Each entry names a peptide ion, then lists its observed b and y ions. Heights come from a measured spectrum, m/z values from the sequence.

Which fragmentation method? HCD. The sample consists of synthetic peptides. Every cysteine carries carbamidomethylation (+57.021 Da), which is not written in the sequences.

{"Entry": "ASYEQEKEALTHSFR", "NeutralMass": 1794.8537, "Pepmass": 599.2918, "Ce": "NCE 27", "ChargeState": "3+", "peak_mz": [159.076,175.119,273.643,324.167,380.709,409.219,416.227,451.182,480.749,483.214,518.733,544.796,546.278,579.241,609.317,625.799,647.326,673.347,737.868,760.410,819.400,831.447,862.916,960.490,965.421,1036.458,1149.542,1250.590], "h": [0.24,0.08,0.26,0.18,0.08,0.30,0.14,0.06,0.08,0.08,0.14,0.18,0.47,0.05,0.23,0.09,0.52,0.42,0.67,0.14,1.00,0.08,0.41,0.11,0.11,0.24,0.14,0.06], "assignment": ["b2","y1","y4^2","y5^2","y6^2","y3","y7^2","b4","y8^2","b8^2","b9^2","y9^2","y4","b5","y10^2","b11^2","y5","y11^2","y12^2","y6","y13^2","y7","y14^2","y8","b8","b9","b10","b11"]}

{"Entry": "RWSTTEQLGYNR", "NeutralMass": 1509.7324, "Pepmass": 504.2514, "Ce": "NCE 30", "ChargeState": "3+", "peak_mz": [175.119,289.162,311.669,343.188,381.182,430.220,452.225,509.247,531.267,622.331,632.315,750.389,761.358,879.432,889.416], "h": [0.22,0.06,0.03,0.03,0.03,0.06,0.11,1.00,0.14,0.40,0.26,0.13,0.26,0.02,0.26], "assignment": ["y1","y2","y5^2","b2","b6^2","b3","y3","y4","b4","y5","b5","y6","b6","y7","b7"]}

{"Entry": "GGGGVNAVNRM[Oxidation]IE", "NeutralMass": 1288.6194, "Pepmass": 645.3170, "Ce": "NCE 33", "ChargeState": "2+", "peak_mz": [115.050,148.060,172.072,229.093,261.145,328.162,408.180,424.718,441.731,442.204,513.242,515.248,531.274,564.281,571.790,588.296,612.310,678.324,777.392,848.429,882.454,962.472,1029.489,1061.541,1118.562], "h": [0.07,0.19,0.11,0.93,0.10,0.38,0.04,0.03,0.12,0.07,0.17,0.11,0.06,0.17,0.02,0.09,0.05,0.75,0.66,0.53,0.11,1.00,0.10,0.07,0.02], "assignment": ["b2","y1","b3","b4","y2","b5","y3","y7^2","b10^2","b6","b7","b11^2","y9^2","y4","b12^2","y11^2","b8","y5","y6","y7","b10","y8","b11","y9","y10"]}

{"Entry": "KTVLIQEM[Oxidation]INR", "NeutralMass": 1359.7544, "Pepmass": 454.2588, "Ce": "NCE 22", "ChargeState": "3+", "peak_mz": [275.144,289.162,329.218,339.666,342.226,402.246,403.695,442.302,460.237,480.265,549.281,555.386,678.324,683.445,806.383], "h": [0.18,0.36,0.09,0.09,0.18,0.45,0.36,1.00,0.18,0.09,0.45,0.82,0.73,0.18,0.18], "assignment": ["y4^2","y2","b3","y5^2","b6^2","y3","y6^2","b4","y7^2","b8^2","y4","b5","y5","b6","y6"]}

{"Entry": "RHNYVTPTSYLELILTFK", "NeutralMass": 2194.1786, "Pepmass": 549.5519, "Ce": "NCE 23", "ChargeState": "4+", "peak_mz": [147.113,286.140,294.181,311.202,335.675,367.744,386.198,395.229,407.200,432.265,444.895,485.249,487.909,488.808,508.313,525.604,528.765,563.298,571.274,610.296,621.397,666.838,670.342,712.905,731.360,734.481,763.429,771.390,787.902,844.444,863.524,976.608,1219.585], "h": [0.05,0.10,0.11,0.06,0.09,0.10,0.15,0.35,0.02,0.03,0.14,0.12,0.09,0.16,0.55,0.06,0.56,0.06,0.02,0.59,0.73,0.35,0.12,0.08,1.00,0.70,0.06,0.25,0.34,0.10,0.91,0.17,0.02], "assignment": ["y1","b4^2","y2","y5^2","b5^2","y6^2","b6^2","y3","b10^3","y7^2","b11^3","b8^2","b12^3","y8^2","y4","b13^3","b9^2","b14^3","b4","b10^2","y5","b11^2","b5","y12^2","b12^2","y6","y13^2","b6","b13^2","b14^2","y7","y8","b10"]}

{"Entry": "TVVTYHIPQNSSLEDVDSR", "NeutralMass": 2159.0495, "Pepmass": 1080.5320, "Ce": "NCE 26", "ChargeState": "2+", "peak_mz": [262.151,476.246,701.362,798.884,814.446,930.940,1346.618,1459.702,1596.761,1898.913], "h": [0.19,0.09,0.34,0.06,0.59,0.03,1.00,0.09,0.09,0.06], "assignment": ["y2","y4","b6","y14^2","b7","y16^2","y12","y13","y14","b17"]}

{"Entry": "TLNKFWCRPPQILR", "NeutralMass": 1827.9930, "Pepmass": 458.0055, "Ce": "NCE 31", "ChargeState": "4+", "peak_mz": [175.119,215.139,288.203,362.229,401.287,409.226,440.280,500.947,520.295,538.961,576.656,604.345,613.335,626.398,686.869,723.451,750.916,807.938], "h": [0.08,0.08,0.02,0.03,0.04,0.01,0.06,0.17,0.29,0.37,0.15,0.01,0.72,0.02,1.00,0.08,0.11,0.03], "assignment": ["y1","b2","y2","y6^2","y3","y9^3","y7^2","y11^3","y8^2","y12^3","y13^3","b5","y9^2","y5","y10^2","y6","y11^2","y12^2"]}

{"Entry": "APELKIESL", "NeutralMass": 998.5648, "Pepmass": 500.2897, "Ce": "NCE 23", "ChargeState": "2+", "peak_mz": [132.102,169.097,219.134,298.140,411.224,434.742,464.771,539.319,589.356,652.403,702.440,781.445,831.482,868.477,928.535], "h": [0.06,0.11,0.11,0.05,0.02,0.05,1.00,0.02,0.06,0.03,0.11,0.11,0.25,0.06,0.04], "assignment": ["y1","b2","y2","b3","b4","b8^2","y8^2","b5","y5","b6","y6","b7","y7","b8","y8"]}

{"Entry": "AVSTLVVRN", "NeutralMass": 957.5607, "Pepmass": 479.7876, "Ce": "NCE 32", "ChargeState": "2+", "peak_mz": [133.061,171.113,258.145,289.162,388.230,487.299,600.383,701.430,788.462], "h": [0.04,0.39,0.04,0.07,0.15,0.40,0.32,0.22,1.00], "assignment": ["y1","b2","b3","y2","y3","y4","y5","y6","y7"]}